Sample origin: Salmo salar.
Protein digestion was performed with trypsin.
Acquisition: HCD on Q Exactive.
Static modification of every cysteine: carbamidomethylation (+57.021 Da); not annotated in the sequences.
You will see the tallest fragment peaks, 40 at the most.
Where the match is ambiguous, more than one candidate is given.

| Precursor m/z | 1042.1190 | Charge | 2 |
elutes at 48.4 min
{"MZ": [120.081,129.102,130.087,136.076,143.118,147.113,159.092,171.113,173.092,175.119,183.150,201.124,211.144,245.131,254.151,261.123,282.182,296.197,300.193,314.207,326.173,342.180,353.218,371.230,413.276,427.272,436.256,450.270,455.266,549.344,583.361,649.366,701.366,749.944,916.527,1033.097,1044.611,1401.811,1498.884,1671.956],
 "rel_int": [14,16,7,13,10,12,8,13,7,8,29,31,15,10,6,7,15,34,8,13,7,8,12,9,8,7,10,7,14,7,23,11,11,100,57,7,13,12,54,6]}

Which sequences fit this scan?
{"LSLVATPPFIKPGLPYTIR": "high"}

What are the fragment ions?
120.081 = Imm-F; 136.076 = Imm-Y; 143.118 = VA-CO internal; 171.113 = VA internal; 173.092 = AT internal; 175.119 = y1+; 183.150 = LP-CO internal; 201.124 = b2+; 211.144 = LP internal; 245.131 = PF internal; 261.123 = PY internal; 282.182 = SLV-H2O internal; 296.197 = b3-H2O+; 300.193 = SLV internal; 314.207 = b3+; 342.180 = PPF internal; 371.230 = SLVA internal; 413.276 = b4+; 455.266 = PPFI internal; 583.361 = PPFIK internal; 649.366 = y5+; 749.944 = y13++; 916.527 = y8+; 1044.611 = y9+; 1401.811 = y12+; 1498.884 = y13+